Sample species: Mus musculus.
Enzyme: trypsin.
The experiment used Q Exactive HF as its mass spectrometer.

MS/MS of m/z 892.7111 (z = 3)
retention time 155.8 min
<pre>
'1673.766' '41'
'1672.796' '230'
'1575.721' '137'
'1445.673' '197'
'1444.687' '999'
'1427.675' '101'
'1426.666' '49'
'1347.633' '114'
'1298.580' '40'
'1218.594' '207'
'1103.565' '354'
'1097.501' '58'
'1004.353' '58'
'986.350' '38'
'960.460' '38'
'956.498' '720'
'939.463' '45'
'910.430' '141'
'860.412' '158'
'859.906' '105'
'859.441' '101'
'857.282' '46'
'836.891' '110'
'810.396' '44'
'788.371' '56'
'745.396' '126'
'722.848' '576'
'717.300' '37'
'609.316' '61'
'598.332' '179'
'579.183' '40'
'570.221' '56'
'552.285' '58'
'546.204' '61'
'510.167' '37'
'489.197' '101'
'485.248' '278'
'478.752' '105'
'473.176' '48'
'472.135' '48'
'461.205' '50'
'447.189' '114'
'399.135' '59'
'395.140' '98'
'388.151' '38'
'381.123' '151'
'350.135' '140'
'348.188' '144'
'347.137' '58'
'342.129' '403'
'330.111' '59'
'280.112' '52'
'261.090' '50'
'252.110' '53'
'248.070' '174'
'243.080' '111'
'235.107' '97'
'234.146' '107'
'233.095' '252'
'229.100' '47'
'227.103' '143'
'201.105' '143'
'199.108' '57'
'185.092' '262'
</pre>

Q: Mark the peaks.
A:
| m/z | ion |
|---|---|
| 234.146 | y(2) +SK |
| 348.188 | y(3) +N |
| 485.248 | y(4) +H |
| 598.332 | y(5) +L |
| 745.396 | y(6) +F |
| 859.441 | y(7) +N |
| 956.498 | y(8) +P |
| 478.752 | y(8)(2+) |
| 1103.565 | y(9) +F |
| 552.285 | y(9)(2+) |
| 1218.594 | y(10) +D |
| 1347.633 | y(11) +E |
| 1444.687 | y(12) +P |
| 722.848 | y(12)(2+) |
| 1575.721 | y(13) +M |
| 788.371 | y(13)(2+) |
| 1672.796 | y(14) +P |
| 836.891 | y(14)(2+) |
| 910.430 | y(15)(2+) +F |
| 261.090 | b(2) +EM |
| 857.282 | b(7) |
| 1004.353 | b(8) +F |
| 939.463 | y(8)-NH3 |
| 1426.666 | y(12)-H2O |
| 1427.675 | y(12)-NH3 |
| 243.080 | b(2)-H2O |
| 330.111 | b(3)-H2O |
| 986.350 | b(8)-H2O |
| 233.095 | a(2) |
| 199.108 | PE-CO internal |
| 201.105 | PM-CO internal |
| 227.103 | PE internal |
| 229.100 | PM internal |
| 235.107 | FS internal |
| 248.070 | SC[+57.0215] internal |
| 252.110 | HN internal |
| 342.129 | PED internal |
| 350.135 | FSD internal |
| 395.140 | SC[+57.0215]F internal |
| 447.189 | SDFP internal |
| 489.197 | PEDF internal |
| 510.167 | C[+57.0215]FSD internal |
| 570.221 | PMPED internal |
| 609.316 | PNFLH internal |

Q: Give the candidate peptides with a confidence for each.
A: EMSC[+57.0215]FSDFPMPEDFPNFLHNSK
Assignment confidence: 99%

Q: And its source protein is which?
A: Dimethylaniline monooxygenase [N-oxide-forming] 2 (Fmo2, Q8K2I3), residues 65 to 86.